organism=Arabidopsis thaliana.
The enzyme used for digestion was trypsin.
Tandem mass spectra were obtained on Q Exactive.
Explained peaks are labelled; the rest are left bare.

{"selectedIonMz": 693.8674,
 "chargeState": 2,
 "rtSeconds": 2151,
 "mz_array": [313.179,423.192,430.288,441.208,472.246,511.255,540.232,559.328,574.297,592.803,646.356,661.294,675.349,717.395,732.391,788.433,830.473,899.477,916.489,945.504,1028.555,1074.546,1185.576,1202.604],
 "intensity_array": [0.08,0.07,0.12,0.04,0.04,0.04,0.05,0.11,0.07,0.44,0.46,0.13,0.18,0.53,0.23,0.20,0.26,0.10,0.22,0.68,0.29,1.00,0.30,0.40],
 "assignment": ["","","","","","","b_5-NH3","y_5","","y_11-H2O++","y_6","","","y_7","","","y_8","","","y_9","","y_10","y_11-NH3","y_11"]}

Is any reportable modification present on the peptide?
Yes. On the peptide: formylation on S5.

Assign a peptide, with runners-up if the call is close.
1. ALQES(fo)LASELAAR (confidence 0.90)

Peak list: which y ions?
y5, y6, y7, y8, y9, y10 and y11.

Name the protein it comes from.
ATP synthase gamma chain 1, chloroplastic (ATPC1, Q01908), residues 316 to 328; number of other genes with the same peptide: 2.

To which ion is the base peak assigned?
m/z 1074.546 represents y_10, namely the last 10 residues (ESLASELAAR), charge 1+.